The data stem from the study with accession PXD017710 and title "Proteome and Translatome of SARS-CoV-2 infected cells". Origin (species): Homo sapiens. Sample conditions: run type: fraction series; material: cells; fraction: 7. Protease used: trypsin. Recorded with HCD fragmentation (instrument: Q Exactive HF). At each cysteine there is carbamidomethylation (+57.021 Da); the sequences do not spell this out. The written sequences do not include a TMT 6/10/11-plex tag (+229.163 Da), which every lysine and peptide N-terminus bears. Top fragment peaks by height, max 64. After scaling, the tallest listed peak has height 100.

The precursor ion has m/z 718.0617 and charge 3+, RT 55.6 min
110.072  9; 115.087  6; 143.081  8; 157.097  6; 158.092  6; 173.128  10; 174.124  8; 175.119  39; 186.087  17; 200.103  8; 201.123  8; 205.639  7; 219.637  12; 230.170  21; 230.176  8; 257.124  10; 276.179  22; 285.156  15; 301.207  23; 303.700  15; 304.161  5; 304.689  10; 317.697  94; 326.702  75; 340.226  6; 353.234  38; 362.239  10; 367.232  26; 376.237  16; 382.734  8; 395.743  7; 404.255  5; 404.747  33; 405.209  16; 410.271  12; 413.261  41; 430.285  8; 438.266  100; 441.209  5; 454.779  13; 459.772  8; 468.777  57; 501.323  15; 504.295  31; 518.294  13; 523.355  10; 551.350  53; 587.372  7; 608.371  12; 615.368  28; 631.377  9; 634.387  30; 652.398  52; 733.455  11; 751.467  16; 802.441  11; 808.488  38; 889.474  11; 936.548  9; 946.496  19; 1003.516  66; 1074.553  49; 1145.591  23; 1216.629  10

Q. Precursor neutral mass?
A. Mass (neutral) 2151.163 Da, computed as (m/z − 1.00728) × 3.

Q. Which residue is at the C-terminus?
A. R (arginine).

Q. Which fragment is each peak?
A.
ion	m/z
imm. H	110.072
AA-CO internal	115.087
AA internal	143.081
VG internal	157.097
y1-NH3	158.092
TV-CO internal	173.128
y1	175.119
GQ internal	186.087
QA internal	200.103
TV internal	201.123
b2^2+	219.637
intact tag	230.170
GQA internal	257.124
b3^2+	276.179
VGQ internal	285.156
b1	301.207
y2	304.161
b4-H2O^2+	317.697
b4^2+	326.702
b5-H2O^2+	367.232
b5^2+	376.237
b6-H2O^2+	395.743
b6^2+	404.747
y3	405.209
a2	410.271
b2	438.266
b7-H2O^2+	459.772
b7^2+	468.777
b8^2+	504.295
y4	518.294
a3	523.355
b3	551.350
y5	631.377
b4-H2O	634.387
b4	652.398
b5-H2O	733.455
b5	751.467
y7	802.441
b6	808.488
y8	889.474
b7	936.548
y9	946.496
y10	1003.516
y11	1074.553
y12	1145.591
y13	1216.629

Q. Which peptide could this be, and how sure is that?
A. AHLTVGQAAAGGSGNLLTER [near certain, 99%]

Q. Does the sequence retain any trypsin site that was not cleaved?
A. Count: 0.

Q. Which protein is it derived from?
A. Plakophilin-2 (PKP2, Q99959), residues 317 to 336.

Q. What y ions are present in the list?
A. y1, y2, y3, y4, y5, y7, y8, y9, y10, y11, y12 and y13.